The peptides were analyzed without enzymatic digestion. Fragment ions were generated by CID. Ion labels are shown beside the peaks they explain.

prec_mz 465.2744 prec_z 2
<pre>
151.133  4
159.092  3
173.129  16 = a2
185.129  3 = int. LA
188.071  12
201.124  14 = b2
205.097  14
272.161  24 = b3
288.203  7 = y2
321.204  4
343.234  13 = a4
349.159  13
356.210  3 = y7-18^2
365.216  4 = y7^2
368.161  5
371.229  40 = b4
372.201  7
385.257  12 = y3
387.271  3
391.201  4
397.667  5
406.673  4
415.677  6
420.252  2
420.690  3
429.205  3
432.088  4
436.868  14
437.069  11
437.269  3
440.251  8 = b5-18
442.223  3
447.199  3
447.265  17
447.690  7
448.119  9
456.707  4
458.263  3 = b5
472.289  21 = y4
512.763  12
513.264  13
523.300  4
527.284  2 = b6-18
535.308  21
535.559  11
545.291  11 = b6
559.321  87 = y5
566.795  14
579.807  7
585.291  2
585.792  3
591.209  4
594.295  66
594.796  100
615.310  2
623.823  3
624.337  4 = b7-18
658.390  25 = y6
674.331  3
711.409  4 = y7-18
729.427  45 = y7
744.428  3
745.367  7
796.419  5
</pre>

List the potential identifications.
* SLAVSSPRL (99%)